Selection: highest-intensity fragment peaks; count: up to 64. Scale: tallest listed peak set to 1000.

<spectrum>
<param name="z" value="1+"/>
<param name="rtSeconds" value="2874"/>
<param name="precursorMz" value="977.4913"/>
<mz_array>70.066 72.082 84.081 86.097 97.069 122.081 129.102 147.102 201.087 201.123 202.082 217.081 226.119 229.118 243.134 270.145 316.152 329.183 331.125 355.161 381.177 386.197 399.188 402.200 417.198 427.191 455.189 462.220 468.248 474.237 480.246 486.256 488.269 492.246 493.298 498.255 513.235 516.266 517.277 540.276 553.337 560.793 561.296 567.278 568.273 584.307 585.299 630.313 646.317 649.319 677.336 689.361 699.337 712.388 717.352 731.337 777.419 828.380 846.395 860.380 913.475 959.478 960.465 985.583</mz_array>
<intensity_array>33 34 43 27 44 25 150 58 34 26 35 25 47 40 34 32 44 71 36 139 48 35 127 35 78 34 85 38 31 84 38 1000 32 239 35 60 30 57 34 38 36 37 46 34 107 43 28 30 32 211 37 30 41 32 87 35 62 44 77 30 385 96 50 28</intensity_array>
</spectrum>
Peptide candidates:
#1 AEKYPGAEL, probability 0.99
Modified residues: none
Monoisotopic mass: 976.4866 Da
Precursor mass error: -2.6 ppm
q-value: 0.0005
Source protein: 2-oxoglutarate dehydrogenase-like, mitochondrial (OGDHL, Q9ULD0)
Location: 931-939
Matched peaks:
y(5)	486.256
y(6)	649.319
y(7)	777.419
b(2)	201.087
b(3)	329.183
b(4)	492.246
b(6)	646.317
b(7)	717.352
b(8)	846.395
y(2)-H2O	243.134
y(5)-H2O	468.248
b(4)-H2O	474.237
b(7)-H2O	699.337
b(8)-H2O	828.380
a(7)	689.361
p-H2O	959.478
p-NH3	960.465
int. PGA	226.119
int. PGAE	355.161
immonium P	70.066
immonium K-NH3	84.081
immonium L/I	86.097

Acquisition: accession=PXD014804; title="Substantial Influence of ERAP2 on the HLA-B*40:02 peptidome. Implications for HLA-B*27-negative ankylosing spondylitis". Origin (species): Homo sapiens. Experimental condition: strain: HMy2.C1R transfected with HLA-B*40:02; material: B lymphoblastoid cells; extract: HLA class I-bound peptides (W6/32 immunoaffinity, acid elution). No protease was added before measurement. Acquisition details: instrument Q Exactive, fragmentation HCD.